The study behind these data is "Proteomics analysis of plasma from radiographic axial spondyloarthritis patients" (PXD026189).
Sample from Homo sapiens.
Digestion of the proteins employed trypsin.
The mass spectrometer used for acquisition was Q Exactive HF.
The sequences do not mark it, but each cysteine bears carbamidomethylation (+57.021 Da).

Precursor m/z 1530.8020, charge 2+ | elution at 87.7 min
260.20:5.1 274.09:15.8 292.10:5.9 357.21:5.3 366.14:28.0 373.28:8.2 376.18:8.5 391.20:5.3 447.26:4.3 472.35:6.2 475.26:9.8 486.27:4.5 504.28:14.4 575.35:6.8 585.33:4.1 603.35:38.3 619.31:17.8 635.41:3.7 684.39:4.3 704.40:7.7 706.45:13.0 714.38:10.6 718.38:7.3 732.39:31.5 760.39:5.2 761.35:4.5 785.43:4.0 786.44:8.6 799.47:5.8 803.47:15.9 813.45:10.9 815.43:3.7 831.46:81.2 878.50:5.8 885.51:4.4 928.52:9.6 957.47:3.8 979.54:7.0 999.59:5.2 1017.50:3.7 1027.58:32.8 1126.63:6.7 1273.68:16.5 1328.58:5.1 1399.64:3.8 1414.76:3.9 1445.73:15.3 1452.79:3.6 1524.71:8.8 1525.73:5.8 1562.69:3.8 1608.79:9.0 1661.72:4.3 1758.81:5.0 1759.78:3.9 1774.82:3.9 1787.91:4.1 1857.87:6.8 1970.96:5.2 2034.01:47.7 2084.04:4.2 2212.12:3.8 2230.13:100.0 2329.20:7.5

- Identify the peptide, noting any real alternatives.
  VEKFDLVPVPTNLYGDFFTGDAYVILK
Posterior probability: 0.99

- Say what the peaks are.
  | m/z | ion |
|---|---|
| 260.20 | y2 |
| 373.28 | y3 |
| 472.35 | y4 |
| 635.41 | y5 |
| 706.45 | y6 |
| 878.50 | y8 |
| 979.54 | y9 |
| 1273.68 | y11 |
| 1445.73 | y13 |
| 1608.79 | y14 |
| 2034.01 | y18 |
| 1017.50 | y18++ |
| 2230.13 | y20 |
| 2329.20 | y21 |
| 357.21 | b3 |
| 504.28 | b4 |
| 619.31 | b5 |
| 732.39 | b6 |
| 831.46 | b7 |
| 928.52 | b8 |
| 1027.58 | b9 |
| 1787.91 | b16 |
| 803.47 | y7-H2O |
| 2212.12 | y20-H2O |
| 486.27 | b4-H2O |
| 714.38 | b6-H2O |
| 813.45 | b7-H2O |
| 704.40 | a6 |
| 999.59 | a9 |
| 376.18 | int. FDL |
| 391.20 | int. KFD |
| 447.26 | int. AYVI |
| 475.26 | int. FDLV |

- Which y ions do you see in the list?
  y2, y3, y4, y5, y6, y8, y9, y11, y13, y14, y18, y20 and y21.